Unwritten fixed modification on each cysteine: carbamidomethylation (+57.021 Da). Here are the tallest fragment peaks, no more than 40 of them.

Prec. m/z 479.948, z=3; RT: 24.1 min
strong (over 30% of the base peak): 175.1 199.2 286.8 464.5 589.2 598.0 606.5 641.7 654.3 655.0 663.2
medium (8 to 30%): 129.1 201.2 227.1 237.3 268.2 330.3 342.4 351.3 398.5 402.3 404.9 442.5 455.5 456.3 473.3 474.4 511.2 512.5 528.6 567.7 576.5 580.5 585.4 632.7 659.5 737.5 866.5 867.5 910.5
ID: LLQRPEEVAARR (99%)
Chemical formula: C61H108N22O18
Monoisotopic mass: 1436.8212 Da
Bond coverage: 8 of 11
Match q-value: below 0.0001
Protein's organism: Mycolicibacterium smegmatis
Observed mass: 1436.822 Da
Peak labels:
y1 175.1
y5^2 286.8
a2 199.2
y11^2 663.2
y8^2 464.5
y10^2 606.5
b7 866.5
y11^3 442.5
b11^2 632.7
y6^2 351.3
b7+i 867.5
b2 227.1
y3 402.3
y4 473.3
b6 737.5
y4^2 237.3
y6-18^2 342.4
y8-17 910.5

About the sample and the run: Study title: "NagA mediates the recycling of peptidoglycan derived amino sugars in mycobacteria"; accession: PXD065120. In terms of species, the sample is from Mycolicibacterium smegmatis. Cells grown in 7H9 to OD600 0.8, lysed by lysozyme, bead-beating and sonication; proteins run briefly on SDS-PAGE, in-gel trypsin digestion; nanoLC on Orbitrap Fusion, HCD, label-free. Conditions of this sample: material: whole cells; medium: Middlebrook 7H9; time: mid-exponential phase (OD600 0.8); genotype: wild type. The digestion used trypsin. Recorded on Orbitrap Fusion. Fragment m/z values are accurate only to about 0.5.